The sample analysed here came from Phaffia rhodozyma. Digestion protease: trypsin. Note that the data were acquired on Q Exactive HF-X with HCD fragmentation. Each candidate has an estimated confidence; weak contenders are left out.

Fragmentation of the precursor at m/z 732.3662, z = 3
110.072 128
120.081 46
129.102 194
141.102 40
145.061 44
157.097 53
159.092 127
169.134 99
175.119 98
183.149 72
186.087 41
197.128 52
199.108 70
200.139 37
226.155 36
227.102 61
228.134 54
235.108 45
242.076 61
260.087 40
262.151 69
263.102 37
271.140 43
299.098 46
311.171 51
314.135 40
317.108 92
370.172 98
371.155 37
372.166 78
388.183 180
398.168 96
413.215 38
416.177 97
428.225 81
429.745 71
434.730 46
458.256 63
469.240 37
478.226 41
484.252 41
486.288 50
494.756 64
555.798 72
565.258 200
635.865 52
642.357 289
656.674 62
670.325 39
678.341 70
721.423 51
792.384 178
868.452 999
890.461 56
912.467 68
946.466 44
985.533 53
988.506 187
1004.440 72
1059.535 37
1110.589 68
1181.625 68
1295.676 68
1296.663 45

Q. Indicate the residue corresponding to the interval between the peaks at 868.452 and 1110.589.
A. Between the peaks lies a gap of 242.137, matching lysine (K) with a diglycine remnant of ubiquitin, for which the residue mass is 242.138.

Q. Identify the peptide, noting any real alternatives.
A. GSDGVWANLNAK(gg)PEPEQIR - almost certain

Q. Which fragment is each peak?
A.
129.102,internal GV-CO
145.061,b_2
157.097,internal GV
159.092,W immonium
175.119,y_1
186.087,internal AN
199.108,internal PE-CO
200.139,internal NL-CO
227.102,internal PE
228.134,internal NL
242.076,b_3-H2O
260.087,b_3
299.098,b_4-H2O
317.108,b_4
372.166,internal WAN
388.183,a_5
398.168,b_5-H2O
413.215,internal ANLN
416.177,b_5
428.225,internal NAK(gg)
434.730,y_7++
469.240,internal K(gg)PE
555.798,y_8++
642.357,y_5
868.452,y_7
890.461,y_14++
1110.589,y_8
1181.625,y_9
1295.676,y_10

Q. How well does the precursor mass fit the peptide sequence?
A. The theoretical value, m/z 732.3662, yields a relative error of 0.0 ppm.

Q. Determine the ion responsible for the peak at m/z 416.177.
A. That peak, m/z 416.177, is b_5: the first 5 residues (GSDGV), charge 1+.

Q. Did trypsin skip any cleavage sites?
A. No missed sites.

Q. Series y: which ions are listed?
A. y1, y5, y7, y8, y9, y10 and y14.